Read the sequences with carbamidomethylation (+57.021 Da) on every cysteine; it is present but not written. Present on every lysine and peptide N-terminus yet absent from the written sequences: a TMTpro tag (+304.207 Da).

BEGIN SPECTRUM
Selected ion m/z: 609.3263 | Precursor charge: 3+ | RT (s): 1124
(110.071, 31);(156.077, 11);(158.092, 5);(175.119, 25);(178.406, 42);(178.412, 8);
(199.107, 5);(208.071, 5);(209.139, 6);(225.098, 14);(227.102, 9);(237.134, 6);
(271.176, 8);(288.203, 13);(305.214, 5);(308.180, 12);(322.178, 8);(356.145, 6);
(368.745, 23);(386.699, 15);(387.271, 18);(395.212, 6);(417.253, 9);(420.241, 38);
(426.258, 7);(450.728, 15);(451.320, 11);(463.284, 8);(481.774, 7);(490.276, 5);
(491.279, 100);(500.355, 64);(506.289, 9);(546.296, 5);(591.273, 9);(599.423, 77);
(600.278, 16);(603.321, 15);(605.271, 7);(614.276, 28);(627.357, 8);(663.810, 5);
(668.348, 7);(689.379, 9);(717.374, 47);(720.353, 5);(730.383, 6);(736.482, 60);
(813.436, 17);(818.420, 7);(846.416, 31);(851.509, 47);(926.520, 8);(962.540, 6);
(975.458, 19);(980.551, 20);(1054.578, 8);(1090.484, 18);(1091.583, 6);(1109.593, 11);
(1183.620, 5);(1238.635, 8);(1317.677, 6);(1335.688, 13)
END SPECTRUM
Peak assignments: immonium H 110.071, y1 175.119, y6 813.436, b5++ 450.728, precursor-H2O+++ 603.321, b4++ 386.699, b2 506.289, y7 926.520, y8 1054.578, b3++ 322.178, y5 627.357, y9+++ 395.212, y9 1183.620, y1-NH3 158.092, cleaved tag 305.214
Peptide: NSHEQLWNIQPR - 99%
Molecular formula: C74[13C]7H125N23[15N]2O23
Matched intensity: 17%
Cleavages seen: 7 of 11
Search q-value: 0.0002
Source protein: Protein prune homolog 2 (PRUNE2, Q8WUY3)
Residues: 1902-1913
Protein's organism: Homo sapiens

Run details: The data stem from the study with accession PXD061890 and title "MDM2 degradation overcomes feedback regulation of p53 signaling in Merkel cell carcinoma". The sample analysed here came from Homo sapiens. The enzyme used for digestion was trypsin. Instrument: Orbitrap Fusion Lumos; fragmentation: HCD.